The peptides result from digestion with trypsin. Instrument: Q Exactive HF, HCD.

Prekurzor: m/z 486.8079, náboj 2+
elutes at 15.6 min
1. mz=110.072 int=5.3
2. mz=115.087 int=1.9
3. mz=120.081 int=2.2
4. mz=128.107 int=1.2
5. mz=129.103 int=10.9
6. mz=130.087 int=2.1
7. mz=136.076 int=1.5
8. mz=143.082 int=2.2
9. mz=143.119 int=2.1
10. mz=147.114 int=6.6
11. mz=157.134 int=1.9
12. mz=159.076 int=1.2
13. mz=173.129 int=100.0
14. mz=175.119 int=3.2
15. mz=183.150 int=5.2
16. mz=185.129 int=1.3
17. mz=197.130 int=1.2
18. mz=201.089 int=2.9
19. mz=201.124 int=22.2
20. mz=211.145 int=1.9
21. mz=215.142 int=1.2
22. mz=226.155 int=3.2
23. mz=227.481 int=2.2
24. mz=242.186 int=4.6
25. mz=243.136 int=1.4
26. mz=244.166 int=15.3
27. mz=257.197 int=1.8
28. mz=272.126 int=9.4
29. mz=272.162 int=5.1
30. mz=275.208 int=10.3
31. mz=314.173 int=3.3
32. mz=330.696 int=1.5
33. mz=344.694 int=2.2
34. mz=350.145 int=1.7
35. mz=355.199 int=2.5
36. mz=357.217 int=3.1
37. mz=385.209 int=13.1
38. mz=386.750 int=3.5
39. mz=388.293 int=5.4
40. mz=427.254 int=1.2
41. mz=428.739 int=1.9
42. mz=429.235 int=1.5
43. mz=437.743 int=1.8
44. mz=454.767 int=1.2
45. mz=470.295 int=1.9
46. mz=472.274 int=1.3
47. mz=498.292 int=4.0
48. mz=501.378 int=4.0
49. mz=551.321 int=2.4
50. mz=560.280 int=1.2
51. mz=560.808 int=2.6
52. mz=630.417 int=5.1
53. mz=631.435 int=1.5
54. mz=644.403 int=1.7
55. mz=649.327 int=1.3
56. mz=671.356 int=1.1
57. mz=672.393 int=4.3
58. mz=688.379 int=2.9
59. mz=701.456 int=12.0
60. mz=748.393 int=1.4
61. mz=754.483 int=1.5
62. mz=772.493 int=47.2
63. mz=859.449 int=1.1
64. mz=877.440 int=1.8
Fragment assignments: AA-28 internal = 115.087 | y1-18 = 129.103 | y1-17 = 130.087 | AA internal = 143.082 | y1 = 147.114 | IA-28 internal = 157.134 | a2 = 173.129 | IA internal = 185.129 | AE internal = 201.089 | b2 = 201.124 | EI-28 internal = 215.142 | IK internal = 242.186 | EI internal = 243.136 | a3 = 244.166 | y2-18 = 257.197 | AAE internal = 272.126 | b3 = 272.162 | y2 = 275.208 | AEI internal = 314.173 | IAAE internal = 385.209 | y7^2 = 386.750 | y3 = 388.293 | AEII internal = 427.254 | y4 = 501.378 | y5 = 630.417 | y6 = 701.456 | y7-18 = 754.483 | y7 = 772.493
Best hit: SIAAEIIKK
Certainty: near certain
Runners-up: nothing close
Calculated monoisotopic mass: 971.6015 Da | Share of listed intensity explained: 79% | Bonds covered: 7 of 8 | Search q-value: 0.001 | Measured neutral mass: 971.601 Da | Order not shown by the fragments: S1-I2